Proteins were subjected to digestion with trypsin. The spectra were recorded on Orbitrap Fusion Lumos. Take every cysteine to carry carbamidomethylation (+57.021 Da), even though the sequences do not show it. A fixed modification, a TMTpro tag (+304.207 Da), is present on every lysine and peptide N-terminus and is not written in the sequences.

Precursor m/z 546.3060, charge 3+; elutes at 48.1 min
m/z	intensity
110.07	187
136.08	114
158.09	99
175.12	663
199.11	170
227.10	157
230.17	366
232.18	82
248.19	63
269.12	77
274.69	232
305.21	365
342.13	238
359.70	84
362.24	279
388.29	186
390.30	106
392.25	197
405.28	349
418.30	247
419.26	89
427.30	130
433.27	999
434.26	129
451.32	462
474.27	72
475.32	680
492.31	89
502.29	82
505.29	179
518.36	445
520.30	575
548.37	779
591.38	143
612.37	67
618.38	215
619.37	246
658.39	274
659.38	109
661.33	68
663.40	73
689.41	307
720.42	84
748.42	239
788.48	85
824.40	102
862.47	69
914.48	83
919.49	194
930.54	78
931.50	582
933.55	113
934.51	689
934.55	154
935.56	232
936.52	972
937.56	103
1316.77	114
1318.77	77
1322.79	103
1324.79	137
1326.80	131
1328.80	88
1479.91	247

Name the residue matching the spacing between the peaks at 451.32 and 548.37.
With a residue mass of 97.05, proline (P) matches the gap of 97.05.

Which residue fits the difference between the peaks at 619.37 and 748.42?
Delta = 129.05; match: glutamate (E) (residue mass 129.04).

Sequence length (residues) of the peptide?
It has 9 residues.

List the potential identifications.
SQVEPEDPK, 0.99

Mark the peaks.
274.69 y2++, 305.21 tag ion, 342.13 internal PED, 392.25 b1, 451.32 y1, 492.31 a2, 502.29 b2-H2O, 520.30 b2, 548.37 y2, 591.38 a3, 619.37 b3, 663.40 y3, 720.42 a4, 748.42 b4
Further peaks fit a co-eluting peptide: EALAVER, charge 2, m/z 546.32; its peaks: 175.12 y1, 474.27 y4, 505.29 b2, 618.38 b3, 658.39 y6, 689.41 b4, 788.48 b5